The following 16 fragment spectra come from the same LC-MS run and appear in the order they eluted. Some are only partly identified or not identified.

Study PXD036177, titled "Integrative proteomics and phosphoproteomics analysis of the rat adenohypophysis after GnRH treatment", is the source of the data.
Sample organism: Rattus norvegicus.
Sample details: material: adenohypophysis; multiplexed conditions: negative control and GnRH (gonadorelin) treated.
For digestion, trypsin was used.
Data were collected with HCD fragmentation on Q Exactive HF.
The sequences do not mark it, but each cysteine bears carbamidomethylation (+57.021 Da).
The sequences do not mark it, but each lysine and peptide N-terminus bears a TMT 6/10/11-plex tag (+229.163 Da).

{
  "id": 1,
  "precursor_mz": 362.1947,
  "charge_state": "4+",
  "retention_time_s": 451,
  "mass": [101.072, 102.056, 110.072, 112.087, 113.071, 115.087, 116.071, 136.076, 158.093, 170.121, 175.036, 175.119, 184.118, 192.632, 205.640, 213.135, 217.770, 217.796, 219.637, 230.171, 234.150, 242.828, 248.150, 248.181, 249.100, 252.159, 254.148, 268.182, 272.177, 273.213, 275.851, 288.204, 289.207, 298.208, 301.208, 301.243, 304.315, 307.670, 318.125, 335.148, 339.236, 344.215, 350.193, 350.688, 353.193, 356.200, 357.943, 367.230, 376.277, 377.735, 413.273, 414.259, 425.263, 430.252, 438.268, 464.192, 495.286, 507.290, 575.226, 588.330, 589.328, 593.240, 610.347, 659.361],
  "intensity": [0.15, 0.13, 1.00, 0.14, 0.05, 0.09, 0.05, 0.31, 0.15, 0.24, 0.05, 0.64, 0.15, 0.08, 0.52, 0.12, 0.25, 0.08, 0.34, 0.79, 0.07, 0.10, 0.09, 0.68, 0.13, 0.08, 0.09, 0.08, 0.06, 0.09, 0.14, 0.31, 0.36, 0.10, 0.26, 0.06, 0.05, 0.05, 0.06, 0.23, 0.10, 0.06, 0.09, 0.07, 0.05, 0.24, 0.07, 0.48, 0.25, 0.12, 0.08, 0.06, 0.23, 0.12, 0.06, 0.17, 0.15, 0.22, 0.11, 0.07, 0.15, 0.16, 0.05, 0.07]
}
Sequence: unidentified

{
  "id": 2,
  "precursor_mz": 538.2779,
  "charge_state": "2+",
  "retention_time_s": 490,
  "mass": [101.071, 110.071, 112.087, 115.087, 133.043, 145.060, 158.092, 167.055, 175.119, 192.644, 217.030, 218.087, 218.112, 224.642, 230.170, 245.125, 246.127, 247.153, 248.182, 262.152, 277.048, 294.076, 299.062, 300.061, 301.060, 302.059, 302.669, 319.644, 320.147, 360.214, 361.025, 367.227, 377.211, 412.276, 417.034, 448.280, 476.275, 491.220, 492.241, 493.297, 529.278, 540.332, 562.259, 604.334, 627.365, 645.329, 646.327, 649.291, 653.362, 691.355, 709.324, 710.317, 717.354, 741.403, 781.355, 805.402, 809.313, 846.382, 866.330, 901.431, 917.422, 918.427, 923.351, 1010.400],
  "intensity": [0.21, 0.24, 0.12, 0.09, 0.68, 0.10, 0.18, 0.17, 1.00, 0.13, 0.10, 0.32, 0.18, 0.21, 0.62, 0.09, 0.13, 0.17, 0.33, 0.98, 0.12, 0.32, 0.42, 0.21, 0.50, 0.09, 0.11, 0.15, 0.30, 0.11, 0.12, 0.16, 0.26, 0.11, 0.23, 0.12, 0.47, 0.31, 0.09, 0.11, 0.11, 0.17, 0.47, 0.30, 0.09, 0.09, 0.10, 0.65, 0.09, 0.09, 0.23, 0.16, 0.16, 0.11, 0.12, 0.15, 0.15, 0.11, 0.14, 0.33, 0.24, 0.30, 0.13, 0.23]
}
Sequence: HFSNADR, probability 35% / other, probability 65%
Assigned peaks: 110.071 imm(H), 112.087 imm(R-NH3), 158.092 y1-NH3, 175.119 y1, 230.170 whole tag, 367.227 b1, 529.278 prec-H2O^2, 562.259 y5, 709.324 y6, 901.431 b6

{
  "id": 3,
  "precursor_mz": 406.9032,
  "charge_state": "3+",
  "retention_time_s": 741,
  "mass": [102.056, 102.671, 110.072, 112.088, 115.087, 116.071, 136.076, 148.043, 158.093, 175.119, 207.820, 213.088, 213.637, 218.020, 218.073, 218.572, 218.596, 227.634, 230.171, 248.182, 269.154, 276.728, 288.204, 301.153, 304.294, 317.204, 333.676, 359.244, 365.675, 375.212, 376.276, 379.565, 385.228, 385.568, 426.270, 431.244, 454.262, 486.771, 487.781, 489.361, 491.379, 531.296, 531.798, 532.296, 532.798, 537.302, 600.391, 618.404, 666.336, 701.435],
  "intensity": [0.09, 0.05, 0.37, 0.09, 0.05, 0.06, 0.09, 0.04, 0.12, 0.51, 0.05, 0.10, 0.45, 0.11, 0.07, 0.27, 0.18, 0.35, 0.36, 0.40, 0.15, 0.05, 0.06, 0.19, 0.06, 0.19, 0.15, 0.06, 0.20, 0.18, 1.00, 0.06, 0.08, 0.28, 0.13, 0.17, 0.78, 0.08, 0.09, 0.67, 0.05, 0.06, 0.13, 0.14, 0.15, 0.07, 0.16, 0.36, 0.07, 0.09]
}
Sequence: no reliable match

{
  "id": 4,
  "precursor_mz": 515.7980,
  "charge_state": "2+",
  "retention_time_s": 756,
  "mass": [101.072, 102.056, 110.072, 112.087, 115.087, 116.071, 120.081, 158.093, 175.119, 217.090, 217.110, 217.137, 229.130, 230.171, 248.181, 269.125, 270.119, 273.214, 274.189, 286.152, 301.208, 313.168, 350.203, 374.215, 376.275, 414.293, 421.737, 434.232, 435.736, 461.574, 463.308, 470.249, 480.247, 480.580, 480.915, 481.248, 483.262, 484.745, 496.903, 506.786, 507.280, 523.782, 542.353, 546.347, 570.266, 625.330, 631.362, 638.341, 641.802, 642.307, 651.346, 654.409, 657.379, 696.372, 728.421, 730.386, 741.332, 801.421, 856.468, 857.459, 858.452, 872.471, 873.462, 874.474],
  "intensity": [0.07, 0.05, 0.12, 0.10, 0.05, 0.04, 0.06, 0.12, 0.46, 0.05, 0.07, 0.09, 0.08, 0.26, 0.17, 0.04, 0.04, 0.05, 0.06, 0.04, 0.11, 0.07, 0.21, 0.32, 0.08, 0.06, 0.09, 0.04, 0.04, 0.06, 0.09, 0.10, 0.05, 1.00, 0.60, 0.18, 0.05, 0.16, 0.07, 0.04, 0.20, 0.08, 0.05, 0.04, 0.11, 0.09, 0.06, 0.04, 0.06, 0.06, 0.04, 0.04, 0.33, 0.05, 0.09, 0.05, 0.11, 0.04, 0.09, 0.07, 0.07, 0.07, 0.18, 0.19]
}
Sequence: ALQDAQR, probability 70% / other, probability 30%
Assigned peaks: 101.072 imm(Q), 112.087 imm(R-NH3), 158.093 y1-NH3, 175.119 y1, 230.171 whole tag, 273.214 a1, 286.152 y2-NH3, 301.208 b1, 374.215 y3, 414.293 b2, 506.786 prec-H2O^2, 507.280 prec-NH3^2, 542.353 b3, 657.379 b4, 728.421 b5, 730.386 y6, 856.468 b6

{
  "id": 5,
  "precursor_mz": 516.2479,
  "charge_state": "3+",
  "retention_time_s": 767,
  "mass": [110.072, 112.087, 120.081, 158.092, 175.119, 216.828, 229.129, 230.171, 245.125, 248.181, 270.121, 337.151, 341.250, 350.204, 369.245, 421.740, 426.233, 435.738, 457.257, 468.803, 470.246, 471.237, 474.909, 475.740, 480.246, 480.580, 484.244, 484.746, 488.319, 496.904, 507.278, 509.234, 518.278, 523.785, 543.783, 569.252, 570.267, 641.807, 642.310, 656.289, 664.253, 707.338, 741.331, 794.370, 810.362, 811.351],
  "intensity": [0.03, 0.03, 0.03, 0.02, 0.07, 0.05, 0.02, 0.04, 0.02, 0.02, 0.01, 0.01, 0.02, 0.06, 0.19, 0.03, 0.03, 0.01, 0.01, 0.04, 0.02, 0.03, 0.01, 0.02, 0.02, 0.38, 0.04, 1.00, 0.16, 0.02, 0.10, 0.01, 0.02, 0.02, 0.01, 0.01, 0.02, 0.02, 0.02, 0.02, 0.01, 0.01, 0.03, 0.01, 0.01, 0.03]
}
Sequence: none found

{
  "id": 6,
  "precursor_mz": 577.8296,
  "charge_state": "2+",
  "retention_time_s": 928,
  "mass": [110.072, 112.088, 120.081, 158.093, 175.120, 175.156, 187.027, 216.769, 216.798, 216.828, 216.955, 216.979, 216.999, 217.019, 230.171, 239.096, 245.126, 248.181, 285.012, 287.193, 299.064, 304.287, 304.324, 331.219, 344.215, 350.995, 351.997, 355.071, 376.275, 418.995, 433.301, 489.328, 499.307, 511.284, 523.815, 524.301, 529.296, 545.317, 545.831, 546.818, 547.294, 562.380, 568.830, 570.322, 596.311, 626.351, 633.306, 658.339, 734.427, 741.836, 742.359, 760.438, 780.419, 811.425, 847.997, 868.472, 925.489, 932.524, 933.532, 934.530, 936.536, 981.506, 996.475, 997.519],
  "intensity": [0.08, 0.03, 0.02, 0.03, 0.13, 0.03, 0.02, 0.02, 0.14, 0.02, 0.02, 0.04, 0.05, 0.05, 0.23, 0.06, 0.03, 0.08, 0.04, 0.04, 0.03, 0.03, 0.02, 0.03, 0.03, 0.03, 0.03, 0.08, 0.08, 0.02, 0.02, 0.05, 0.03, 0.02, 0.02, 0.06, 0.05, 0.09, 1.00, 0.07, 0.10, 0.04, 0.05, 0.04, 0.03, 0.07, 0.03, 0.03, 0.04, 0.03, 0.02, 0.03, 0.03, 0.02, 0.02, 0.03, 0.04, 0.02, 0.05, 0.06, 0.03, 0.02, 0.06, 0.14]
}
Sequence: GPAGNPGLSR, probability 60% / other, probability 40%
Assigned peaks: 112.088 imm(R-NH3), 158.093 y1-NH3, 175.120 y1, 230.171 whole tag, 245.126 y2-NH3, 287.193 b1, 568.830 prec-H2O^2, 626.351 b5, 780.419 b7, 868.472 y9

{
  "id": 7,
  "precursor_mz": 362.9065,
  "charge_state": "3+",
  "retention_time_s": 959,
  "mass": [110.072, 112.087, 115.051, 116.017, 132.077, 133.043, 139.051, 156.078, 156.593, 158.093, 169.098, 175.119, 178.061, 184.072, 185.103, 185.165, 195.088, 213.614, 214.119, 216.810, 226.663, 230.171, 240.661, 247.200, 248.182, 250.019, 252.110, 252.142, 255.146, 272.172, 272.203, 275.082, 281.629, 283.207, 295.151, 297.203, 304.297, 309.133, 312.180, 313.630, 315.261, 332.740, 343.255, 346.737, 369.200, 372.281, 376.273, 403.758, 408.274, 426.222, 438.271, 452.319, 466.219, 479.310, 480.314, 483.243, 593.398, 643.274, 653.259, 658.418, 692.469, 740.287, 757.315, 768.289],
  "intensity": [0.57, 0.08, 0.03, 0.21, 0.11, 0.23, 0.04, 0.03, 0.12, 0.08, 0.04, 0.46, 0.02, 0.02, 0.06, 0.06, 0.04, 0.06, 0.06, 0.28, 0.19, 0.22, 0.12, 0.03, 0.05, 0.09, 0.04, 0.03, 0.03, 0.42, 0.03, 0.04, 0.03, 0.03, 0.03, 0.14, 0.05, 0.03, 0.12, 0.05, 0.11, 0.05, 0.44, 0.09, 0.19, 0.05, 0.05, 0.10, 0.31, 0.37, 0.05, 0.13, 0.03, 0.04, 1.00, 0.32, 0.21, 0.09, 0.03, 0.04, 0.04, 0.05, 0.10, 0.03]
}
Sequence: no confident match

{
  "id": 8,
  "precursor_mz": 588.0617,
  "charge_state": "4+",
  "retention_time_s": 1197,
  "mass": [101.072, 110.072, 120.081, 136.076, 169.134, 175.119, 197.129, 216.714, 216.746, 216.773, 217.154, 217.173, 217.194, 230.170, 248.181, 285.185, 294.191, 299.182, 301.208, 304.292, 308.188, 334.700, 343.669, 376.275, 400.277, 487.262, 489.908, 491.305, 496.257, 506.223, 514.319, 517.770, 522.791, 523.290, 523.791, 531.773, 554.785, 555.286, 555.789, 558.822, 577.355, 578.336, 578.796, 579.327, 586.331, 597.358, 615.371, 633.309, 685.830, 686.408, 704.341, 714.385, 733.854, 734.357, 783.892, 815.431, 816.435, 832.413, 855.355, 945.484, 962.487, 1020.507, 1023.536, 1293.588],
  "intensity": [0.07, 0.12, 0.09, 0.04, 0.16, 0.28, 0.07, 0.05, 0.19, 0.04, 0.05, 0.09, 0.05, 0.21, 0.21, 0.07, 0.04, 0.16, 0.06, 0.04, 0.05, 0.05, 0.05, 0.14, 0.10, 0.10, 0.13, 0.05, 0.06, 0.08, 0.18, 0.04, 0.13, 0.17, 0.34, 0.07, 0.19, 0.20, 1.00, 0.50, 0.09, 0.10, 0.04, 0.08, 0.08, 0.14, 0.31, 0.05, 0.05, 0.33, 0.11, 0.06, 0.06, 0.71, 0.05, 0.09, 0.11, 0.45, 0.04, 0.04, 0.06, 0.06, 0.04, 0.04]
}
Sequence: no reliable match

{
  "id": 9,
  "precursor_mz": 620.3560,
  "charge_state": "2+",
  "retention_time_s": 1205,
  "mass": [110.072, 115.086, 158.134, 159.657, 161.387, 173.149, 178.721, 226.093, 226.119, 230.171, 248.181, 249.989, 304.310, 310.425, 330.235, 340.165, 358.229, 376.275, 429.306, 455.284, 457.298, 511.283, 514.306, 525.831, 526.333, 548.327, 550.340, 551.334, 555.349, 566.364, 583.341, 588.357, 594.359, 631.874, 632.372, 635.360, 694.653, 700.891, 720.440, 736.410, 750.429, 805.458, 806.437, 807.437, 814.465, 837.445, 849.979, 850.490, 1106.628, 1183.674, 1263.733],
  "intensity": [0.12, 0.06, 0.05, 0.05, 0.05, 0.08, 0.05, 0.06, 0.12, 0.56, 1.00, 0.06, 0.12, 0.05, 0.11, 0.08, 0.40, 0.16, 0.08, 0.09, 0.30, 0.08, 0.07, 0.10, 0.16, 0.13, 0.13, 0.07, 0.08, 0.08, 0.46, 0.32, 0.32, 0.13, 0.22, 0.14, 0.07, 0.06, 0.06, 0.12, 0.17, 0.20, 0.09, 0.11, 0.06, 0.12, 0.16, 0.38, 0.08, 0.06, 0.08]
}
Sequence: no peptide assigned

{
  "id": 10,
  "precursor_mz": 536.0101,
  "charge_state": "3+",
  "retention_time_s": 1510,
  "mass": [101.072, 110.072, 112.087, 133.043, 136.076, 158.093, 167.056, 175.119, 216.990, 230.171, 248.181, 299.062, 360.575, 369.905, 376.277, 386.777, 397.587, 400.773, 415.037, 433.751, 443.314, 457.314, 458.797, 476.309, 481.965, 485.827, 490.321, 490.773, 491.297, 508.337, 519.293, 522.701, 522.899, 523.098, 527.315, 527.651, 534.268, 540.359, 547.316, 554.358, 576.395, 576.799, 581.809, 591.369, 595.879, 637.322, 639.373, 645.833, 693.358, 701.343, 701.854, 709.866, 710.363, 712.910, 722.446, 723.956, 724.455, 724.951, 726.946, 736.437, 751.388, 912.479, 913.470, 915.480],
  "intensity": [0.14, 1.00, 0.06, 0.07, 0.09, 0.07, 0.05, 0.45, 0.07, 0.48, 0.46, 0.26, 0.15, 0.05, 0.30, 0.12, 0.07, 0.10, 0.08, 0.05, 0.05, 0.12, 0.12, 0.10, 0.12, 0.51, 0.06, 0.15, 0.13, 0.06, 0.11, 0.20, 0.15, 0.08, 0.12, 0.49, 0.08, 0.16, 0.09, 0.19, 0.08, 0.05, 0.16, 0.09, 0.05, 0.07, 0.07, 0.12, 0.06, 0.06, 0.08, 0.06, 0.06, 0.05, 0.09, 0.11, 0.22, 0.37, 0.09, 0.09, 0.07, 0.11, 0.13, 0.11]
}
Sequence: no confident match

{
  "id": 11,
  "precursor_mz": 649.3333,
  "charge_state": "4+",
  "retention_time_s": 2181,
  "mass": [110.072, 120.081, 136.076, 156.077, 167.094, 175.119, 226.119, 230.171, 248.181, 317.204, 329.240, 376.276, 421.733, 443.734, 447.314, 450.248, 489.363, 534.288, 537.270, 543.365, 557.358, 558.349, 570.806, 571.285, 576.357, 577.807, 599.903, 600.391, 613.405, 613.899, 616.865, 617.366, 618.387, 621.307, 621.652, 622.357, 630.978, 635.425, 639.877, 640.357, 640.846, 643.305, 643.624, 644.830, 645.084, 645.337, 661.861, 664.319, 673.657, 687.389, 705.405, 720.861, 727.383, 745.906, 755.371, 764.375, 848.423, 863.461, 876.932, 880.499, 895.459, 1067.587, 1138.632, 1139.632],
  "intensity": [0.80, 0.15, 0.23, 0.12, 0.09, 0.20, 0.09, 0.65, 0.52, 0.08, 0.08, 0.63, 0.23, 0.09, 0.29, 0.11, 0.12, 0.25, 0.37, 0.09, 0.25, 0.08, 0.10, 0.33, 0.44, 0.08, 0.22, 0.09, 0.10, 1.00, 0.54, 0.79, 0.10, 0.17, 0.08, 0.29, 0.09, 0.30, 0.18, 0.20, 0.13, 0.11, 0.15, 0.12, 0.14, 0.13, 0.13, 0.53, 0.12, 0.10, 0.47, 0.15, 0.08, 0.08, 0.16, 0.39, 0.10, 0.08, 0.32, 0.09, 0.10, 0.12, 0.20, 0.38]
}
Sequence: no confident match

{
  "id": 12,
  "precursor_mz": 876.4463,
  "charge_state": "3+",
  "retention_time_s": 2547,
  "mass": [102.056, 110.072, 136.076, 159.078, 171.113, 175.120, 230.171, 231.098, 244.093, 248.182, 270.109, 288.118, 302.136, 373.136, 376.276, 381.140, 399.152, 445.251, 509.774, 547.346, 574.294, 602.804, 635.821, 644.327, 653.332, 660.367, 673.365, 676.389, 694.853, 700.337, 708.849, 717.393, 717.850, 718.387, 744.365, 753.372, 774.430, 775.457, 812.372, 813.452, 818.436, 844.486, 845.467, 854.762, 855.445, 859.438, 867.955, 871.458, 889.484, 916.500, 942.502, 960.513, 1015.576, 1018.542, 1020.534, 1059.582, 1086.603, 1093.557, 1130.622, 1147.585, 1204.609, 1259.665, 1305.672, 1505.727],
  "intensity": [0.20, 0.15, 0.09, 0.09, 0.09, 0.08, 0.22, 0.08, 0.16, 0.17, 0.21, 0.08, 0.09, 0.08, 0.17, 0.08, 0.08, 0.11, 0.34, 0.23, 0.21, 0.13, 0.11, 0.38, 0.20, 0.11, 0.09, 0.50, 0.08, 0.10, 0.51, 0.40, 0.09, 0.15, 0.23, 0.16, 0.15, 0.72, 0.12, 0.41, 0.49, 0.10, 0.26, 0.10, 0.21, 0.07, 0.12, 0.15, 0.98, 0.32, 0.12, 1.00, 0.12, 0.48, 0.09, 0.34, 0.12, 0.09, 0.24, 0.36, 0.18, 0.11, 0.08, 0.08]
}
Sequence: unidentified

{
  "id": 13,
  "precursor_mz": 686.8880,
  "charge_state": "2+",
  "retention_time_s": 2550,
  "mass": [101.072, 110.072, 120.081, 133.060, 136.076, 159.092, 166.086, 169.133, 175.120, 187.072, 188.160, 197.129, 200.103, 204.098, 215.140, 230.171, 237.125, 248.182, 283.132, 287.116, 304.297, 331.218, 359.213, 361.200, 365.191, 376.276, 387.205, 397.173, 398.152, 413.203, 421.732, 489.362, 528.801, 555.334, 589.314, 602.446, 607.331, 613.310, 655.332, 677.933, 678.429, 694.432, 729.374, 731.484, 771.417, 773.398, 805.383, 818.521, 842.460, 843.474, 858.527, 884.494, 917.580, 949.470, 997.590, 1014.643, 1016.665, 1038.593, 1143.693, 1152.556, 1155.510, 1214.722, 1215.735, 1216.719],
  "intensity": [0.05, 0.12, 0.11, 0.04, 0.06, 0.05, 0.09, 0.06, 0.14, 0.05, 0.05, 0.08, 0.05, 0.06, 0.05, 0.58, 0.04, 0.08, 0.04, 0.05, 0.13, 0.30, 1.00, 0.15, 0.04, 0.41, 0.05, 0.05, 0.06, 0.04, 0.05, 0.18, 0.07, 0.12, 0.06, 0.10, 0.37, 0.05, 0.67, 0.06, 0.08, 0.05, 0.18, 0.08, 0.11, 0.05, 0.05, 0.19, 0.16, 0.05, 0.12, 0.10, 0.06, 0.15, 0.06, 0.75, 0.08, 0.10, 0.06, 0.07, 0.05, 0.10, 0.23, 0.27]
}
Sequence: none found

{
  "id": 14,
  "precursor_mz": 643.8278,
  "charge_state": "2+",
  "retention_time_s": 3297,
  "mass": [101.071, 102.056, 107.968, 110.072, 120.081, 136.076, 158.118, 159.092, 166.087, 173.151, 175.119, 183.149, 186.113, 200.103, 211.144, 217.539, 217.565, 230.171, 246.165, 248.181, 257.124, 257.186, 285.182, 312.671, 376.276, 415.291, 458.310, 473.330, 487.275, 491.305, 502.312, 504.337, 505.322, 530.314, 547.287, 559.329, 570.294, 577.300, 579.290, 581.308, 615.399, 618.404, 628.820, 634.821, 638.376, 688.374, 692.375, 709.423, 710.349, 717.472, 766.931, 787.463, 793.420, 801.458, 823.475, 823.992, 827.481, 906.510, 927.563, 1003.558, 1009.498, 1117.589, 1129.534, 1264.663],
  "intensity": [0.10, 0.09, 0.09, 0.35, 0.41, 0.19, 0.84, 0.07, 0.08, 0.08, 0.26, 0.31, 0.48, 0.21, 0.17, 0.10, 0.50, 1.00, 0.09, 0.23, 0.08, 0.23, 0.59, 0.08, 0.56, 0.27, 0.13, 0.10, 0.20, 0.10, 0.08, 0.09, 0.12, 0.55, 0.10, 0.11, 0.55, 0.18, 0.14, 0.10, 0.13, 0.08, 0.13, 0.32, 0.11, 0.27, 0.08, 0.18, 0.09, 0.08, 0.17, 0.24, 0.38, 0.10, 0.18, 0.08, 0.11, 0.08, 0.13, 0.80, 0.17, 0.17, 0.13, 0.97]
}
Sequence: none found

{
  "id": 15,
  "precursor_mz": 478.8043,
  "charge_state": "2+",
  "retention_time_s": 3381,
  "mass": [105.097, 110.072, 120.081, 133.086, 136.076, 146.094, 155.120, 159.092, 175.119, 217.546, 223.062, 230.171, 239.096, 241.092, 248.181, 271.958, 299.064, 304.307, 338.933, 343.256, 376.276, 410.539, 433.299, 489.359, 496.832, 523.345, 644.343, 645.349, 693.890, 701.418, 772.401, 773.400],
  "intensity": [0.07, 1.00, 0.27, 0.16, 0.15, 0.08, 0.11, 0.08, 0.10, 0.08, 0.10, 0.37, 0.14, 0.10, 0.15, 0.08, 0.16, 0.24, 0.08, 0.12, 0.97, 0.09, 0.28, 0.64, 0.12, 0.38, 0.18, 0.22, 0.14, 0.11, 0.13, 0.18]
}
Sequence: none found

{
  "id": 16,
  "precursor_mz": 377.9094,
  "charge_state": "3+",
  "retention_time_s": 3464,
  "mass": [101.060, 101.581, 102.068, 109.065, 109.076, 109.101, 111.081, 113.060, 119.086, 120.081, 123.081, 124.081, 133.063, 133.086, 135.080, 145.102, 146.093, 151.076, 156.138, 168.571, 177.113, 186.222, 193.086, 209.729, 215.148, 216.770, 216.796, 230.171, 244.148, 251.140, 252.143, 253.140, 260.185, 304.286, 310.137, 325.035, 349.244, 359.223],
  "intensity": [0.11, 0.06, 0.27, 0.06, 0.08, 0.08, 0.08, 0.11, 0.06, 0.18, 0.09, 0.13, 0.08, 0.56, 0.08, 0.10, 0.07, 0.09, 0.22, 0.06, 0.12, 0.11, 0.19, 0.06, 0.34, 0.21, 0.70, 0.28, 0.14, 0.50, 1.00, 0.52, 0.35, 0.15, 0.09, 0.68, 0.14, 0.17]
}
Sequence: LLQLYPR, probability 30% / other, probability 70%
Assigned peaks: 230.171 whole tag